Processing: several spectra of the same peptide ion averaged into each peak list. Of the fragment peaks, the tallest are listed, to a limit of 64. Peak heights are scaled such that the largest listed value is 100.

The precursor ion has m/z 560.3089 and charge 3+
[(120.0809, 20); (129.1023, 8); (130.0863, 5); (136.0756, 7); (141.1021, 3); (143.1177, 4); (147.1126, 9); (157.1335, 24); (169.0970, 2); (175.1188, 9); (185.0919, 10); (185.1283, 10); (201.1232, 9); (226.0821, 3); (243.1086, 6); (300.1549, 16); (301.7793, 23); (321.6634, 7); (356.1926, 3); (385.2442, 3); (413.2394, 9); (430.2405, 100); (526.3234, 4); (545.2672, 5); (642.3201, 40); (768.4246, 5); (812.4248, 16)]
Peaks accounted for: 141.1021 -> PA-CO internal; 157.1335 -> a2; 169.0970 -> PA internal; 175.1188 -> y1; 185.1283 -> b2; 243.1086 -> NQ internal; 300.1549 -> b3; 321.6634 -> y6^2+; 356.1926 -> LNQ internal; 385.2442 -> a4; 413.2394 -> b4; 430.2405 -> y4; 526.3234 -> b5; 545.2672 -> y5; 642.3201 -> y6; 768.4246 -> b7; 812.4248 -> y8
Match: AIDLLNQVGIPDPASR (confidence 99%)
Theoretical neutral mass: 1677.9050 Da; Bond coverage: 10 of 15; Protein match: Dipeptide transport ATP-binding protein DppD (dppD, P0AAG0); Order taken from the database: A1-I2, N6-Q7, G9-I10, P13-S15

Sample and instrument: Sample origin: Escherichia coli. The fragmentation method was HCD.